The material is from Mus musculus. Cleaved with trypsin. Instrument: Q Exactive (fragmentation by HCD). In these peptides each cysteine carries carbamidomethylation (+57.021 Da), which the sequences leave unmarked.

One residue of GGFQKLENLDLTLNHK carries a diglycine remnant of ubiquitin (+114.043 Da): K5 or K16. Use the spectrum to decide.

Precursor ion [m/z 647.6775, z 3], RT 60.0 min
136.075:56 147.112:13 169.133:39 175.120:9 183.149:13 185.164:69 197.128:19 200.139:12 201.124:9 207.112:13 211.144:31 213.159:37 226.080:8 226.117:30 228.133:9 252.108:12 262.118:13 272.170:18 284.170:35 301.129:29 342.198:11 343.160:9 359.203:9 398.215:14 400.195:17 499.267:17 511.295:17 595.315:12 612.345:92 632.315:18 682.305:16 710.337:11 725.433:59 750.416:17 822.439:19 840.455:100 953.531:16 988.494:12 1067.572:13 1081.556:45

The site of modification is K5; the peptide is GGFQK(gg)LENLDLTLNHK. The ion evidence from y2 at 284.170, y5 at 612.345 and y6 at 725.433 matches a modified K5 and not a modification on K16.

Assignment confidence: 0.99
Fragment ions:
840.455	y7
612.345	y5
725.433	y6
284.170	y2
822.439	y7-H2O
632.315	b5
511.295	y4
953.531	y8
398.215	y3
1067.572	y9
147.112	y1
262.118	b3
988.494	b8
200.139	int NL-CO
595.315	y5-NH3
252.108	int NH
342.198	int LDL
228.133	int NL
343.160	int NLD